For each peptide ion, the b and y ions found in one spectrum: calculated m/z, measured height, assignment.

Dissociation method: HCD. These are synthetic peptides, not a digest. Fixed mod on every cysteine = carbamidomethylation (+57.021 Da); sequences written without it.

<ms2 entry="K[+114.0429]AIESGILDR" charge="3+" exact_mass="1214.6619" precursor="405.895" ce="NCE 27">
<masses>175.119 202.119 258.661 290.146 314.182 330.687 395.209 403.230 427.266 516.314 556.309 573.336 643.341 660.367 700.362 789.410 813.446</masses>
<heights>18 7 3 21 13 1 1 100 18 13 10 20 5 22 37 8 4</heights>
<label>"y1" "y3++" "y4++" "y2" "b2" "y6++" "y7++" "y3" "b3" "y4" "b4" "y5" "b5" "y6" "b6" "y7" "b7"</label>
</ms2>

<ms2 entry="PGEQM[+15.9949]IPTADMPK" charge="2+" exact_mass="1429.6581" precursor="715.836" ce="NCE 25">
<masses>147.113 244.166 284.124 375.206 412.183 490.233 559.218 672.302 759.371 872.455 1019.490 1056.467 1187.507</masses>
<heights>7 71 14 36 14 7 14 57 100 21 14 29 29</heights>
<label>"y1" "y2" "b3" "y3" "b4" "y4" "b5" "b6" "y7" "y8" "y9" "b10" "b11"</label>
</ms2>

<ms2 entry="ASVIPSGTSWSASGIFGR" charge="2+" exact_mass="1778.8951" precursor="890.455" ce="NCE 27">
<masses>232.140 258.145 371.229 379.209 549.314 636.346 705.344 707.383 761.886 794.416 980.495 1067.527 1168.575 1225.596 1312.628 1409.681</masses>
<heights>2 31 22 4 2 4 100 3 18 7 5 6 3 4 4 80</heights>
<label>"y2" "b3" "b4" "y3" "y5" "y6" "y14++" "y7" "y15++" "y8" "y9" "y10" "y11" "y12" "y13" "y14"</label>
</ms2>

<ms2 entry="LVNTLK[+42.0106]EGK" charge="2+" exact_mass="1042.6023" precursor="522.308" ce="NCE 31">
<masses>147.113 204.134 213.160 327.203 333.177 428.250 503.282 616.366 717.414 831.457 930.525</masses>
<heights>2 6 25 4 9 2 23 18 20 100 14</heights>
<label>"y1" "y2" "b2" "b3" "y3" "b4" "y4" "y5" "y6" "y7" "y8"</label>
</ms2>

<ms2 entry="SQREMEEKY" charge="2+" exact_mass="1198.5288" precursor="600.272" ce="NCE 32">
<masses>182.081 216.098 310.176 372.199 381.166 439.219 445.687 501.242 509.735 568.261 632.282 761.325 828.344 890.367 984.445 1018.462</masses>
<heights>7 4 17 6 2 5 1 9 5 1 17 62 1 100 2 12</heights>
<label>"y1" "b2" "y2" "b3" "b6++" "y3" "b7++" "b4" "b8++" "y4" "b5" "b6" "y6" "b7" "y7" "b8"</label>
</ms2>

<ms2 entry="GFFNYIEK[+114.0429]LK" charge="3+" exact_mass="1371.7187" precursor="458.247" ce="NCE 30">
<masses>147.113 205.097 260.197 352.166 372.734 454.266 466.208 502.335 511.287 584.822 629.272 631.377 744.461 907.525 1021.568</masses>
<heights>10 18 13 6 2 3 7 31 3 3 13 100 35 28 7</heights>
<label>"y1" "b2" "y2" "b3" "y5++" "y6++" "b4" "y3" "y7++" "y8++" "b5" "y4" "y5" "y6" "y7"</label>
</ms2>

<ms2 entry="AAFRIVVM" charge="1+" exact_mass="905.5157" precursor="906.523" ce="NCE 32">
<masses>249.127 290.150 446.251 559.335 658.404 757.472</masses>
<heights>24 25 100 39 48 93</heights>
<label>"y2" "b3" "b4" "b5" "b6" "b7"</label>
</ms2>

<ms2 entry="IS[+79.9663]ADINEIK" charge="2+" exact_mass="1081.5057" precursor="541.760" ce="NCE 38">
<masses>147.113 260.197 281.090 389.239 467.154 503.282 616.366 731.393 802.430 969.429</masses>
<heights>75 95 13 33 6 100 93 62 28 6</heights>
<label>"y1" "y2" "b2" "y3" "b4" "y4" "y5" "y6" "y7" "y8"</label>
</ms2>

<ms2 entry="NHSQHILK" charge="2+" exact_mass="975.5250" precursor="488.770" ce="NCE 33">
<masses>147.113 234.104 252.109 260.197 302.633 339.141 359.175 373.281 415.717 431.748 467.200 510.340 604.259 638.398 717.343 725.430 830.427 862.489</masses>
<heights>76 1 100 79 52 10 47 15 14 58 11 13 77 10 32 84 13 2</heights>
<label>"y1" "b4++" "b2" "y2" "b5++" "b3" "b6++" "y3" "b7++" "y7++" "b4" "y4" "b5" "y5" "b6" "y6" "b7" "y7"</label>
</ms2>

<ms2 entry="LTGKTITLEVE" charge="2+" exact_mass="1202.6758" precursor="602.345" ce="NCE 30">
<masses>148.060 215.139 247.129 376.171 400.255 414.763 479.284 501.303 590.303 614.387 715.435 828.519 957.562 989.551 1056.630 1090.599</masses>
<heights>75 39 99 4 7 8 25 9 4 21 30 33 100 15 10 6</heights>
<label>"y1" "b2" "y2" "y3" "b4" "b8++" "b9++" "b5" "y5" "b6" "b7" "b8" "b9" "y9" "b10" "y10"</label>
</ms2>

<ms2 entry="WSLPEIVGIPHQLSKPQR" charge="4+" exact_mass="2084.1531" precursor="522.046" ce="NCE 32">
<masses>175.119 200.619 274.119 303.178 364.209 387.203 400.230 428.754 453.933 497.283 528.325 545.809 566.993 602.352 604.688 613.298 615.357 630.862 680.396 726.382 728.441 736.938 801.460 843.472 849.986 856.500 882.472 993.559 1090.612 1092.609 1260.717</masses>
<heights>5 2 10 1 7 1 12 2 1 17 3 100 28 5 1 7 7 44 36 6 13 19 9 1 4 16 2 3 10 2 1</heights>
<label>"y1" "y3++" "b2" "y2" "y9+++" "b3" "y3" "y7++" "y12+++" "y8++" "y4" "y9++" "y15+++" "y10++" "y16+++" "b5" "y5" "y11++" "y12++" "b6" "y6" "y13++" "y14++" "b15++" "y15++" "y7" "b8" "y8" "y9" "b10" "y11"</label>
</ms2>

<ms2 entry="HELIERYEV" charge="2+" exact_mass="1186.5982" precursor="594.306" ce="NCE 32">
<masses>267.109 380.193 389.714 471.246 493.277 535.767 566.293 622.320 695.336 778.421 808.420 921.504 1050.547</masses>
<heights>61 11 5 2 5 15 7 2 13 1 30 100 74</heights>
<label>"b2" "b3" "b6++" "b7++" "b4" "b8++" "y4" "b5" "y5" "b6" "y6" "y7" "y8"</label>
</ms2>

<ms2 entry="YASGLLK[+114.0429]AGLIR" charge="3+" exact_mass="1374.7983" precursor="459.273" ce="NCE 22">
<masses>175.119 235.108 265.176 288.203 322.140 386.245 401.287 424.237 442.787 458.309 459.756 492.245 499.329 527.840 529.346 571.356 605.329 606.875 771.484 847.467 884.568</masses>
<heights>6 38 3 7 4 31 7 6 20 54 3 13 6 10 77 100 14 36 18 2 6</heights>
<label>"y1" "b2" "y5++" "y2" "b3" "y6++" "y3" "b7++" "y7++" "y4" "b8++" "b5" "y8++" "y9++" "y5" "y10++" "b6" "y11++" "y6" "b7" "y7"</label>
</ms2>

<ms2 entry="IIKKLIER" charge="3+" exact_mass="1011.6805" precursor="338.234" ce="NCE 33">
<masses>175.119 227.175 242.186 304.162 329.716 355.270 393.763 417.246 450.305 483.365 530.330 658.425 786.520</masses>
<heights>37 3 7 15 5 3 16 30 3 3 70 100 15</heights>
<label>"y1" "b2" "b4++" "y2" "y5++" "b3" "y6++" "y3" "y7++" "b4" "y4" "y5" "y6"</label>
</ms2>